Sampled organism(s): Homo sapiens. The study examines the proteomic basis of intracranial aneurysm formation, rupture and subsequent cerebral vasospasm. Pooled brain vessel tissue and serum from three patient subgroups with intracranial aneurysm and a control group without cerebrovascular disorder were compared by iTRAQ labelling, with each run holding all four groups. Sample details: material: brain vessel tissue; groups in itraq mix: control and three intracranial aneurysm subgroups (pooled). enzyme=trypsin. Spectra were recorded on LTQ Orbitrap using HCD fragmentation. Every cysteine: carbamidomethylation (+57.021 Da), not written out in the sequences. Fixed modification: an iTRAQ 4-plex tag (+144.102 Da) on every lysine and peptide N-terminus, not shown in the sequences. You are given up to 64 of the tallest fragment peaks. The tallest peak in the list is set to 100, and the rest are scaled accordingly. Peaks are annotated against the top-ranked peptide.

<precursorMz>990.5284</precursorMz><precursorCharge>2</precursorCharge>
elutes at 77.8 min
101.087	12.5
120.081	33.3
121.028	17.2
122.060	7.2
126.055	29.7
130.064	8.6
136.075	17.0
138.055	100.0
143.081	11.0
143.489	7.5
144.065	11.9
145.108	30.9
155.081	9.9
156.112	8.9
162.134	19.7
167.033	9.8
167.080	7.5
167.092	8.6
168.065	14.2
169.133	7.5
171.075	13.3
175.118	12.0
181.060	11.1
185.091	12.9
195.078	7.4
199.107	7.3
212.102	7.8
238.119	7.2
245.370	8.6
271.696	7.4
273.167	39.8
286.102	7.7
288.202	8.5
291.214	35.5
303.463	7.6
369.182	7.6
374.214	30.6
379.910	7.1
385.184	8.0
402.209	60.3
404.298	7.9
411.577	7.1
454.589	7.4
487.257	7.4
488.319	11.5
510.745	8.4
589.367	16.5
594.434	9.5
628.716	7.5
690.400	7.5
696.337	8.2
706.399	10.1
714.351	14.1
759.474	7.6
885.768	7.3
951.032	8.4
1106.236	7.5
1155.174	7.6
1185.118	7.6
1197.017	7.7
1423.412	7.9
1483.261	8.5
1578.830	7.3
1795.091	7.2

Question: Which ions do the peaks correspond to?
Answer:
175.12,y(1)
288.20,y(2)
488.32,y(4)
589.37,y(5)
759.47,y(7)
1578.83,y(15)
273.17,b(1)
402.21,b(2)
714.35,b(5)
385.18,b(2)-NH3
696.34,b(5)-H2O
374.21,a(2)
120.08,Imm-F
145.11,whole tag

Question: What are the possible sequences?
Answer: QEPSQGTTTFAVTSILR, probability 0.99

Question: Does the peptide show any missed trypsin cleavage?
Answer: None.